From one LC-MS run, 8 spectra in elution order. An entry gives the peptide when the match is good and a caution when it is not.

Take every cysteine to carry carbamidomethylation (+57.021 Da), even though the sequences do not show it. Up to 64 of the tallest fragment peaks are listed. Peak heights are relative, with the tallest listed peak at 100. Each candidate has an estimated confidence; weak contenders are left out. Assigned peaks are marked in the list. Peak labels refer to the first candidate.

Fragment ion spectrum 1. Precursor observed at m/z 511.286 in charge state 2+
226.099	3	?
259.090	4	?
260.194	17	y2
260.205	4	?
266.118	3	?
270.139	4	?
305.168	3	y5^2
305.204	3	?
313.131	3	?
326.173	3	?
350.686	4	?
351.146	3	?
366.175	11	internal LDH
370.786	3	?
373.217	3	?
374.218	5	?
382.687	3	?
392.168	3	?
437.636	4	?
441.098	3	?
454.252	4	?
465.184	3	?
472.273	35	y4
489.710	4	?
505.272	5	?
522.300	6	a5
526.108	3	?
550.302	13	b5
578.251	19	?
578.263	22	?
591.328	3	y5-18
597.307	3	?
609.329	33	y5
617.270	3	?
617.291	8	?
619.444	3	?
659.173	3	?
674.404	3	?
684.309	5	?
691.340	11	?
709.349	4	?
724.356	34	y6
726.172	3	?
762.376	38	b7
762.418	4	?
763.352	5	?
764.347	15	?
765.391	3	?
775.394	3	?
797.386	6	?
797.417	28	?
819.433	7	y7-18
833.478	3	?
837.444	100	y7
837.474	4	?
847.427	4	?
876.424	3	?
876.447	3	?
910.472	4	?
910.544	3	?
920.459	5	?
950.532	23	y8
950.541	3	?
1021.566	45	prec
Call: AILDHPDIK
Match probability: 0.99
Could also be: nothing close

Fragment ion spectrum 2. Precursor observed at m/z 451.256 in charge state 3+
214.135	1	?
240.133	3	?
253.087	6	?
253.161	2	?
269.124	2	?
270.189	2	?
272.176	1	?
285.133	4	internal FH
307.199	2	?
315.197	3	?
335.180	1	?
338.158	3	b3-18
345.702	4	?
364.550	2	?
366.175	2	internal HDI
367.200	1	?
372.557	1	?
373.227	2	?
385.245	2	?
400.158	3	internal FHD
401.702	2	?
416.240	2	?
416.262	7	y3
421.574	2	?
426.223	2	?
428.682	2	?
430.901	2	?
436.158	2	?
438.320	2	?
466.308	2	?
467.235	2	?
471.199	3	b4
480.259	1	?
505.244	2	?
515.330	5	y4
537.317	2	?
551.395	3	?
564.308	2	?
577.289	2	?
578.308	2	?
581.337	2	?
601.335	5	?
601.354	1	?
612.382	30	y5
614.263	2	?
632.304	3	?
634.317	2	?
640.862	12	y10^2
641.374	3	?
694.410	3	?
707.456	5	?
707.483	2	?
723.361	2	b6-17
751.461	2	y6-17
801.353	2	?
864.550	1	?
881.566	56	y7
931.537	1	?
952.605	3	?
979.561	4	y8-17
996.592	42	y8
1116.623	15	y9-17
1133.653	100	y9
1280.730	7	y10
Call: AFHDIRPVIQR
Match probability: 0.99
Could also be: nothing close

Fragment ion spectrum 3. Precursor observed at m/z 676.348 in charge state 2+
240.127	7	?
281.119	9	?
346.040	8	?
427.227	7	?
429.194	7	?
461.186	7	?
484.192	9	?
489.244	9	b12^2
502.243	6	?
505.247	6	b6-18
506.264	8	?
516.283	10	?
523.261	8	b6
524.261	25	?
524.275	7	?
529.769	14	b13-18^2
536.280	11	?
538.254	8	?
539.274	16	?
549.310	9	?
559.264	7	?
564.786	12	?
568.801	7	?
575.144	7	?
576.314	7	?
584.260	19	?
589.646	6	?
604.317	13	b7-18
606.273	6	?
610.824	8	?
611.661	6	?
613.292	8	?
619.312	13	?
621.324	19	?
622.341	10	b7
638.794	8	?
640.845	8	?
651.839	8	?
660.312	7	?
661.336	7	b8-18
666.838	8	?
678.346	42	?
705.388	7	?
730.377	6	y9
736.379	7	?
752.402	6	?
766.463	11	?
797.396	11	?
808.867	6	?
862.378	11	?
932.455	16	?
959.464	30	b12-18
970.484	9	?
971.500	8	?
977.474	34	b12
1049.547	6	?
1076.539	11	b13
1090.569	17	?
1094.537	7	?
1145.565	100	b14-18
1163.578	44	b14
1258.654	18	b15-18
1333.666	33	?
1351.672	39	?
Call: VAHGGTVGPGGSVSLG
Match probability: 0.85
Could also be: none of these - 0.15

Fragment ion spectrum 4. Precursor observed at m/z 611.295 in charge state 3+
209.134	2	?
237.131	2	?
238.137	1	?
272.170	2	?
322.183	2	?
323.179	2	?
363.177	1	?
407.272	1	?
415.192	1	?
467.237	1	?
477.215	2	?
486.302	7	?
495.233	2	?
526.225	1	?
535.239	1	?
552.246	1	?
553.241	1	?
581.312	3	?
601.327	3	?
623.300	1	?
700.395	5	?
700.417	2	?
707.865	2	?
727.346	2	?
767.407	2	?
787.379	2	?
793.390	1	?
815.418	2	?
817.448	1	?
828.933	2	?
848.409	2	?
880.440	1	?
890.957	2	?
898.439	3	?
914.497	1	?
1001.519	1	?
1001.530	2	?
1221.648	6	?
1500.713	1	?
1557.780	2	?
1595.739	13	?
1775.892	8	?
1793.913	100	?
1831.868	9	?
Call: unknown

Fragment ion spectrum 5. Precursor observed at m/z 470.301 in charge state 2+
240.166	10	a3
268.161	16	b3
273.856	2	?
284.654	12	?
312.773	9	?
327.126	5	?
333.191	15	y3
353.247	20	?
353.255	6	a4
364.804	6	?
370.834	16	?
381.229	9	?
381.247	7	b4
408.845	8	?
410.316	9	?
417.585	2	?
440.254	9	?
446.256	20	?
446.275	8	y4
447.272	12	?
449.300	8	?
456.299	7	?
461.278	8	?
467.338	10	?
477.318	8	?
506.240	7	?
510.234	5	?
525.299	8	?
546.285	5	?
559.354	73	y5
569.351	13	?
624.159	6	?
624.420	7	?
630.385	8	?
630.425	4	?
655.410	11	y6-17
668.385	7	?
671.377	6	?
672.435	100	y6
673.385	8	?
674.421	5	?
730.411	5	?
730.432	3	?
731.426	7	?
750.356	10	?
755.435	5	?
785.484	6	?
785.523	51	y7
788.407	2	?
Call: GPILILSAR
Match probability: 0.99
Could also be: nothing close

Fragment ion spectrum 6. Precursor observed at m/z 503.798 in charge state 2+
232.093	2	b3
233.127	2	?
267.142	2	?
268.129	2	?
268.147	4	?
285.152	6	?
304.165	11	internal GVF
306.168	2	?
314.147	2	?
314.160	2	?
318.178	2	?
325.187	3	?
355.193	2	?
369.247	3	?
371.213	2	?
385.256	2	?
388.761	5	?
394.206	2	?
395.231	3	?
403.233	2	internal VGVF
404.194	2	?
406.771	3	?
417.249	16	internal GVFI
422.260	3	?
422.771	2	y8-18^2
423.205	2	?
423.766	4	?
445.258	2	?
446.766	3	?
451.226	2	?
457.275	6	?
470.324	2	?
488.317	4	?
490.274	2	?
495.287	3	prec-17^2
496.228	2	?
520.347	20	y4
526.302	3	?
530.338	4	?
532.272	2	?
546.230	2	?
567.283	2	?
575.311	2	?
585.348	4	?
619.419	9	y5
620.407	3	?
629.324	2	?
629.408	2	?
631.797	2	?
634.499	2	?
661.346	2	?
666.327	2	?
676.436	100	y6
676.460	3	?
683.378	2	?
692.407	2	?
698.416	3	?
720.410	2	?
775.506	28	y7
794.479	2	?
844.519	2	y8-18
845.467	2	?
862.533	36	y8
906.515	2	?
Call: GSSVGVFIIK
Match probability: 0.99
Could also be: nothing close

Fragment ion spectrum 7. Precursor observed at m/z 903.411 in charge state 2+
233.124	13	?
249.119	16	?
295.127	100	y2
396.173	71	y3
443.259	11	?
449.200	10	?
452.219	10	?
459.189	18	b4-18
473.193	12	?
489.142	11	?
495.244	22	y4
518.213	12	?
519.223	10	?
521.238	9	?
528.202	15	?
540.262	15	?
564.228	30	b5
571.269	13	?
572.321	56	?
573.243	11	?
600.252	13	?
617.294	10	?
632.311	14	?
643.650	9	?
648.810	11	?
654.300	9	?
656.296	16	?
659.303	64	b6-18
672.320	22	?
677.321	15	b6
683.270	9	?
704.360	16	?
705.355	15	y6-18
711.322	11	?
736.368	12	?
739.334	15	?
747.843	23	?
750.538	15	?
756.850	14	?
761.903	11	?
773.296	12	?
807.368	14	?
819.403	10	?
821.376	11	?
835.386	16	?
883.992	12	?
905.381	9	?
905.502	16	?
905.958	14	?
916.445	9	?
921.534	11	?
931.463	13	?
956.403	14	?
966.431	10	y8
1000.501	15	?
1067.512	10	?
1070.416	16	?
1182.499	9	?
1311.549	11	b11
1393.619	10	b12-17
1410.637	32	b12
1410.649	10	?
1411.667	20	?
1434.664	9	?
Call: ESPYSLYDQDLVTFE
Match probability: 0.85
Could also be: none of these - 0.15

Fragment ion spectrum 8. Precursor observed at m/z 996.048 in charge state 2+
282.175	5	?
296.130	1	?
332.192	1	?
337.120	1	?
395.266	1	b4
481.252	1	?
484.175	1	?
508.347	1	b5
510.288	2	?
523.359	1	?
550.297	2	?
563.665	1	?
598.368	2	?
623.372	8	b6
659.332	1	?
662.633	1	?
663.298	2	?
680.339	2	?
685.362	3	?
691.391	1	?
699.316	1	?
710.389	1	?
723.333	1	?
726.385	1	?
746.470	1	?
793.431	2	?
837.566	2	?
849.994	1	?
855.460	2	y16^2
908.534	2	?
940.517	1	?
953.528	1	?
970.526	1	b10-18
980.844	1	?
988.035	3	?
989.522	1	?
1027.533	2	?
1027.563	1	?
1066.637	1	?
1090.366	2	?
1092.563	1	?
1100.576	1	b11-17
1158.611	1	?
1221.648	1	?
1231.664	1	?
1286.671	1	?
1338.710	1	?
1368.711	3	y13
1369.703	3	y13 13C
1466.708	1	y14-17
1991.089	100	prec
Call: IPAIIDPNGPEGKPIALFE
Match probability: 0.60
Could also be: none of these - 0.40

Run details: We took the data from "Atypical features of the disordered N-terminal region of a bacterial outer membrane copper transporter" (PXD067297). Organism of origin: Caulobacter vibrioides NA1000. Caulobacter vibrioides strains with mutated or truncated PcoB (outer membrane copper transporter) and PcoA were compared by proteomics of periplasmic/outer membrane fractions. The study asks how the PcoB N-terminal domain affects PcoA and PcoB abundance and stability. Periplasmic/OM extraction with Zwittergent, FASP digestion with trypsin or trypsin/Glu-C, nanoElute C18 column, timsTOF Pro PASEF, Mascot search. Conditions of this sample: strain: NA1000; medium: PYE. Digestion: trypsin. Spectra were acquired on timsTOF Pro.